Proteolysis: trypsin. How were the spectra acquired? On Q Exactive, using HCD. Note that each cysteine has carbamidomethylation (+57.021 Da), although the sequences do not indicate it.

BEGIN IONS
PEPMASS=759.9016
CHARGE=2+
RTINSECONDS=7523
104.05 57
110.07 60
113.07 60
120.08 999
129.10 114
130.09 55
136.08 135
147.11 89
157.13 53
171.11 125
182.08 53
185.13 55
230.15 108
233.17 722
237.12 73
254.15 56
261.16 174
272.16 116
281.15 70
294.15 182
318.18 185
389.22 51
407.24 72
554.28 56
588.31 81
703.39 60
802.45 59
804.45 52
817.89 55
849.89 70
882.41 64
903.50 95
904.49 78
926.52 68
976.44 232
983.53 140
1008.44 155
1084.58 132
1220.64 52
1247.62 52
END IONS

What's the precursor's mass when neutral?
1517.789 Da, calculated as (m/z − 1.00728) × 2.

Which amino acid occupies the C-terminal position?
Residue: tyrosine (Y).

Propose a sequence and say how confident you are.
- IGTYTGPLQHGIVY (99%)

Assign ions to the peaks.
[(182.08, "y1+"), (281.15, "y2+"), (588.31, "y5+"), (926.52, "y8+"), (983.53, "y9+"), (1084.58, "y10+"), (171.11, "b2+"), (272.16, "b3+"), (254.15, "b3-H2O+"), (554.28, "b11-H2O++"), (1220.64, "b12-H2O+"), (110.07, "imm(H)"), (136.08, "imm(Y)")]

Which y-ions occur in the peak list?
y1, y2, y5, y8, y9 and y10.

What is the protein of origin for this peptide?
Cytosolic purine 5'-nucleotidase (NT5C2, Q5ZIZ4, Gallus gallus), residues 314 to 327; number of other genes with the same peptide: 7.

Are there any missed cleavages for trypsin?
None were missed.